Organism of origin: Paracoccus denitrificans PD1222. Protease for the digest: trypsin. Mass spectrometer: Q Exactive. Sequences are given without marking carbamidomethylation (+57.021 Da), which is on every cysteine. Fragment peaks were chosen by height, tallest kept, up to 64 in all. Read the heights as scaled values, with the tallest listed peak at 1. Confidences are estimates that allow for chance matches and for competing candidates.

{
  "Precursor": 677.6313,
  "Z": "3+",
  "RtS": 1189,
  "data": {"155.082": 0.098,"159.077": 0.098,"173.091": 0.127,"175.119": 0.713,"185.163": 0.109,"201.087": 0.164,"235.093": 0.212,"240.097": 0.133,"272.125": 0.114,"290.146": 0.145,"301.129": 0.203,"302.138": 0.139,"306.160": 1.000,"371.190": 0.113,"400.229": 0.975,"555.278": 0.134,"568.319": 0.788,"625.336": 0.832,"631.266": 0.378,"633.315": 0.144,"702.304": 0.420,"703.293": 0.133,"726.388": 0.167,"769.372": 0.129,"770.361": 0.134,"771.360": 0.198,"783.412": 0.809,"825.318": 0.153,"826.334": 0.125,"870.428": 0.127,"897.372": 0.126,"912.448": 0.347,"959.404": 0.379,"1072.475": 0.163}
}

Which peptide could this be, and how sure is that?
YHACVAEQCEGTGPAPQR
ID confidence: 99%

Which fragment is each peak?
175.119: y1; 400.229: y3; 568.319: y5; 625.336: y6; 726.388: y7; 783.412: y8; 912.448: y9; 1072.475: y10; 301.129: b2; 631.266: b5; 702.304: b6; 959.404: b8; 155.082: GP internal; 159.077: GT internal; 173.091: AE-CO internal; 201.087: AE internal

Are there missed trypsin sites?
There are none.